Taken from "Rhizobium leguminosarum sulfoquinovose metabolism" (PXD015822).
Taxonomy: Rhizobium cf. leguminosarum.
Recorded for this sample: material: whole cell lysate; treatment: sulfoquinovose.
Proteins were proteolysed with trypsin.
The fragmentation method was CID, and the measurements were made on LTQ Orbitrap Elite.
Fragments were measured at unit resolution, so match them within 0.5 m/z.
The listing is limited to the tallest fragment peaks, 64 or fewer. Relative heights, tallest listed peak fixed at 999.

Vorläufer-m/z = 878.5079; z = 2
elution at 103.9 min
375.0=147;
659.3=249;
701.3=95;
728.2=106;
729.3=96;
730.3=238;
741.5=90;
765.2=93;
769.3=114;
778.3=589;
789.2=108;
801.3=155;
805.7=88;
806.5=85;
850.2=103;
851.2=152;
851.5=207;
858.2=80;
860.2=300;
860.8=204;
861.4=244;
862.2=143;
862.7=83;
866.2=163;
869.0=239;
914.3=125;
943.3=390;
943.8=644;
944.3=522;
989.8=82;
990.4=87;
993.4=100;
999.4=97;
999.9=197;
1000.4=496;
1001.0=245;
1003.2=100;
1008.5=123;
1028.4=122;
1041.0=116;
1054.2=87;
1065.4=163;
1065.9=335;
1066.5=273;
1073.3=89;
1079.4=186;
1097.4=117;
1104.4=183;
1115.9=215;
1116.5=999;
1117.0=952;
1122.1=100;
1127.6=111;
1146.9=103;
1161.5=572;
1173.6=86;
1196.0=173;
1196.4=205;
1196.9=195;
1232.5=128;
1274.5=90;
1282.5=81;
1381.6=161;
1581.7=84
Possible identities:
1) TVPAFLVNLAAGQVSIR | 99%
Modifications: none | Formula: C80H134N22O22 | Calculated monoisotopic mass: 1755.0043 Da | Precursor error: -1.7 ppm | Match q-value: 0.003 | Specificity: one end was not made by the enzyme
Assignments: 375.0: y(3) | 659.3: y(6) | 730.3: y(7) | 801.3: y(8) | 914.3: y(9) | 1028.4: y(10) | 1127.6: y(11) | 778.3: y(15)++ | 728.2: b(7) | 1581.7: b(16) | 1008.5: b(10)-H2O